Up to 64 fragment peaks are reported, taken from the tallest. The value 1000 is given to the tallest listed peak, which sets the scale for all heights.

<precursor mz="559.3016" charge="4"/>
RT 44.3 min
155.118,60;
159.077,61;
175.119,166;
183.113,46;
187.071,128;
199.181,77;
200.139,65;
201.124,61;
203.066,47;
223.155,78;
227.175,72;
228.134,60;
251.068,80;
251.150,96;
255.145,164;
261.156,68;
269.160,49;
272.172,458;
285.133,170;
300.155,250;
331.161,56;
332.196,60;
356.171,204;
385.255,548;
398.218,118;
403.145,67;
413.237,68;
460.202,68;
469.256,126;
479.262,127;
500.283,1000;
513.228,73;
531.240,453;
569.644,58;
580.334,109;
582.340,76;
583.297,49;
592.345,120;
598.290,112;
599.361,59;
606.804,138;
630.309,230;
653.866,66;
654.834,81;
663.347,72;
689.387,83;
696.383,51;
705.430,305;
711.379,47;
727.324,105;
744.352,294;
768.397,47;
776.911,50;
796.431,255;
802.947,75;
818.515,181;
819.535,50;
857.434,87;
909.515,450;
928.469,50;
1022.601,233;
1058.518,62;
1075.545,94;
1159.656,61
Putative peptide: KSDEAVNLAFHILNT(-18.01)VDIPR
ID confidence: 0.90
Modified residues: dehydration on T15; Precursor mass error: -3.7 ppm; Measured neutral mass: 2233.177 Da; Residues whose order the peaks leave open: K1-D3, T15-V16
Matched peaks: 155.118 = internal T(-18.01)V-CO, 175.119 = y1, 183.113 = internal T(-18.01)V, 199.181 = internal IL-CO, 200.139 = internal NL-CO, 203.066 = internal SD, 223.155 = internal HI-CO, 227.175 = internal IL, 228.134 = internal NL, 251.150 = internal HI, 255.145 = y2-NH3, 272.172 = y2, 285.133 = internal FH, 300.155 = internal EAV, 331.161 = b3, 332.196 = internal LAF, 356.171 = internal AFH, 385.255 = y3, 398.218 = internal FHI, 403.145 = internal SDEA, 460.202 = b4, 469.256 = internal LAFH, 500.283 = y4, 513.228 = b5-H2O, 531.240 = b5, 580.334 = y10 2+, 598.290 = b11-NH3 2+, 606.804 = b11 2+, 630.309 = b6, 653.866 = y11 2+, 654.834 = b12-NH3 2+, 663.347 = b12 2+, 689.387 = y12 2+, 711.379 = b13-NH3 2+, 727.324 = b7-NH3, 744.352 = b7, 768.397 = b14-NH3 2+, 776.911 = b14 2+, 796.431 = y7, 802.947 = y14 2+, 857.434 = b8, 909.515 = y8, 928.469 = b9, 1022.601 = y9, 1058.518 = b10-NH3, 1075.545 = b10, 1159.656 = y10

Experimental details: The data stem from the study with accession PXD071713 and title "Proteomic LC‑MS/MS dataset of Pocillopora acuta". Material from Pocillopora acuta was analysed. Conditions of this sample: material: whole larvae (pool of 10); time: stage 4 settler. Proteolysis: trypsin. Spectra were acquired by HCD fragmentation; the instrument was Q Exactive HF.